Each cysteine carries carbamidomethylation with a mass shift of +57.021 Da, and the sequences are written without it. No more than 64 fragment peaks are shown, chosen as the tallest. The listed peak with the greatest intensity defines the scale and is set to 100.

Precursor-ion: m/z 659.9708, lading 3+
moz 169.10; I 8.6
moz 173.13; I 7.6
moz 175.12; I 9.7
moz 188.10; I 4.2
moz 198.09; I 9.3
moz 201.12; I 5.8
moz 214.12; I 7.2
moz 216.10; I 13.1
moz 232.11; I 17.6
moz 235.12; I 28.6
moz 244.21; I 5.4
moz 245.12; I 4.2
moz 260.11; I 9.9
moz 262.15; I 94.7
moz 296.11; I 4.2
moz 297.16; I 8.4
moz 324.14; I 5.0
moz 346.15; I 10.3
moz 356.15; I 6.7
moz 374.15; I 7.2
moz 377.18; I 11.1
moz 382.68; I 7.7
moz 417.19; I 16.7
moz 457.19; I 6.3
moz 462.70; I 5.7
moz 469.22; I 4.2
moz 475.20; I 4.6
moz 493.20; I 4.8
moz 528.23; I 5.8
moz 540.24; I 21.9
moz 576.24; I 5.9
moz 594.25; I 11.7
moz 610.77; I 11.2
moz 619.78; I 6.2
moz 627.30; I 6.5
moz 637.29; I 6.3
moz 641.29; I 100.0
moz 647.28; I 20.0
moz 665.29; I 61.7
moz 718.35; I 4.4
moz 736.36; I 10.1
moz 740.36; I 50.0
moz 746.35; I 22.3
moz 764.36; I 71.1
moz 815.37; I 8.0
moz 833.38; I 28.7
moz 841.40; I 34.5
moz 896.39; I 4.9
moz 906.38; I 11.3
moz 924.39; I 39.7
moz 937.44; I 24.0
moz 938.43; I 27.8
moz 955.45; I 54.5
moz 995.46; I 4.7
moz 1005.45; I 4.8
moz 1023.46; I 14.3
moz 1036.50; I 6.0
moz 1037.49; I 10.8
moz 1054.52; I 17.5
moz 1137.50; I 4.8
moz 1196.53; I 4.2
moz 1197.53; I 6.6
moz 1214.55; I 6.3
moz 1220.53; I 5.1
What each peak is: 641.29: y5, 262.15: y2, 764.36: b7, 665.29: b6, 955.45: y8, 740.36: y6, 924.39: b8, 841.40: y7, 235.12: b2, 938.43: y8-NH3, 937.44: y8-H2O, 746.35: b7-H2O, 540.24: y4, 647.28: b6-H2O, 232.11: int. VC-CO, 1054.52: y9, 1023.46: b9, 216.10: int. NT, 594.25: b5, 906.38: b8-H2O, 610.77: b11-H2O 2+, 377.18: y3, 1037.49: y9-NH3, 346.15: b3-H2O, 736.36: a7, 260.11: int. VC, 175.12: y1, 198.09: int. NT-H2O, 382.68: b7 2+, 173.13: int. TV-CO, 214.12: int. VN, 374.15: int. CVN, 356.15: int. PEE, 1197.53: y10-NH3, 627.30: int. PEETAV, 637.29: a6, 1214.55: y10, 457.19: int. PEET, 619.78: b11 2+, 1036.50: y9-H2O, 576.24: b5-H2O, 528.23: int. PEETA, 201.12: int. TV, 462.70: b8 2+, 1220.53: b11-H2O, 324.14: b6-H2O 2+, 896.39: a8, 493.20: b4, 1005.45: b9-H2O, 1137.50: b10, 995.46: a9, 475.20: b4-H2O, 469.22: y8-H2O 2+, 245.12: y2-NH3, 188.10: int. NT-CO, 1196.53: y10-H2O
Call: HPEETAVCVNTVTYDSR
Confidence in the match: 99%
Formula: C82H128N24O31S; Calculated monoisotopic mass: 1976.8898 Da; Protein: 60S ribosomal protein L18, putative (EHI_079190, C4LXC8); Protein positions: 73-89; Species: Entamoeba histolytica; Measured neutral mass: 1976.891 Da; Order taken from the database: H1-P2

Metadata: The sample derives from Entamoeba histolytica HM-1:IMSS. Cleaved with trypsin. Instrument | Orbitrap Fusion Lumos.